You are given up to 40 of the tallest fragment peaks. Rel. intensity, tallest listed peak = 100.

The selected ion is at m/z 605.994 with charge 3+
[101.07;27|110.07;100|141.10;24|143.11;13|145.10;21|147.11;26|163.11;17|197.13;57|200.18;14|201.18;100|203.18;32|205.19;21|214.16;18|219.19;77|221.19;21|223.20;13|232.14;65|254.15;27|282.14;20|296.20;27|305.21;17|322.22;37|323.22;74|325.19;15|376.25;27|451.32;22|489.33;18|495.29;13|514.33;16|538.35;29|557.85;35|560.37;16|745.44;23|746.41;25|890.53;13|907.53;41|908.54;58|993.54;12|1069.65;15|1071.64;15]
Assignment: [iTRAQ8plex]-ALAANHQQLFAN[Deamidated]GR
Match probability: 0.25
Neutral mass: 1814.960 Da
Peak identities: 101.07 is imm. Q | 110.07 is imm. H | 232.14 is y2 | 305.21 is whole tag | 376.25 is b1 | 489.33 is b2 | 560.37 is b3 | 745.44 is b5 | 993.54 is b7-NH3

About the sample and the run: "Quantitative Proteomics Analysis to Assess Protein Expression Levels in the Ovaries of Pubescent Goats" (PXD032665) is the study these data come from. Sample source (organism): Capra hircus. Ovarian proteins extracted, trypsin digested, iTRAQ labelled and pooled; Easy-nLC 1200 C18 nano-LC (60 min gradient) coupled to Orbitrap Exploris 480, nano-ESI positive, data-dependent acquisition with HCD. Proteins were digested with trypsin.